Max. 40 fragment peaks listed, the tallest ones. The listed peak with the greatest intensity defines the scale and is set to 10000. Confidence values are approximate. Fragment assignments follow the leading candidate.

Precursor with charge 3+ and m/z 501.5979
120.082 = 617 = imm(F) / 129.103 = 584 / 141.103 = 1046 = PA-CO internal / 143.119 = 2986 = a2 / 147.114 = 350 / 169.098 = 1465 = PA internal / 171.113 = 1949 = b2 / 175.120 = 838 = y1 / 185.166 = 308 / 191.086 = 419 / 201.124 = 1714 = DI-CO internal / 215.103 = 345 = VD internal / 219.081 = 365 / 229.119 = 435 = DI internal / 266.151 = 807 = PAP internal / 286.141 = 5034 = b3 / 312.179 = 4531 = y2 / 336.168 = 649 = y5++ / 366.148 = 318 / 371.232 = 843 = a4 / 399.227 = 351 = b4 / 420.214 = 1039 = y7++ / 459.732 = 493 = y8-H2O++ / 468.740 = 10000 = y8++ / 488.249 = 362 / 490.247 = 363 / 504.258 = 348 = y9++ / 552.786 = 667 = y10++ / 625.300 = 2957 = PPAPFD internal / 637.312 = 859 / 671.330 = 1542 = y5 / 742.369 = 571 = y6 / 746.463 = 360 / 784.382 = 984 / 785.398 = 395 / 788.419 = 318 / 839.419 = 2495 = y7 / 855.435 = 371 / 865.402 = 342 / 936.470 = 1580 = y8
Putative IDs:
1. AVDIPAPPAPFDHR	99%
Modified residues: none; Chemical formula: C69H103N19O19; Theoretical neutral mass: 1501.7678 Da; Error: +2.7 ppm; Cleavages seen: 10 of 13; Protein match: Myosin light chain kinase family member 4 (MYLK4, Q86YV6); Position in protein: 78-91; Measured neutral mass: 1501.772 Da

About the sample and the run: The biological source of the sample is Homo sapiens. These are HCD spectra.